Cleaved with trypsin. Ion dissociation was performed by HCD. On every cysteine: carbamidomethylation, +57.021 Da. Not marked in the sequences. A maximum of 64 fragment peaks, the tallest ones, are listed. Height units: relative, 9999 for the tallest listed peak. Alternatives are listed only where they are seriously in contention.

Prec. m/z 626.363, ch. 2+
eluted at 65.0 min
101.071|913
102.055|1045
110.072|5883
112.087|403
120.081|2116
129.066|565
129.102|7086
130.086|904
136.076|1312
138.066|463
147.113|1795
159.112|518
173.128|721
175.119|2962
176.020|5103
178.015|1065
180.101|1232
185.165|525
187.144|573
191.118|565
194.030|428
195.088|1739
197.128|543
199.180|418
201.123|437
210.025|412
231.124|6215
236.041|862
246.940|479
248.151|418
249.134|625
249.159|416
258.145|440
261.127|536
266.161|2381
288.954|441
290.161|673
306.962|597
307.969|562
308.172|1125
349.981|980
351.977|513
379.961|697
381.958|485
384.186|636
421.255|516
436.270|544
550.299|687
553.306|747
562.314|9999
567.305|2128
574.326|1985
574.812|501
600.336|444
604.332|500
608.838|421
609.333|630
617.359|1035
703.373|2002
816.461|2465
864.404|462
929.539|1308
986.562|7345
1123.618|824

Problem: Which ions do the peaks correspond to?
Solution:
- imm(E), 102.055
- imm(H), 110.072
- imm(R-NH3), 112.087
- y_1, 175.119
- int(HG), 195.088
- b_2-H2O, 248.151
- b_2-NH3, 249.134
- int(SAV), 258.145
- b_2, 266.161
- int(HGL), 308.172
- int(HGLL), 421.255
- b_4, 436.270
- y_11-H2O^2, 553.306
- y_11^2, 562.314
- y_6, 574.326
- precursor-H2O^2, 617.359
- y_7, 703.373
- y_8, 816.461
- y_9, 929.539
- y_10, 986.562
- y_11, 1123.618

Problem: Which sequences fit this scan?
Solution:
- KHGLLESAVAAR, 0.99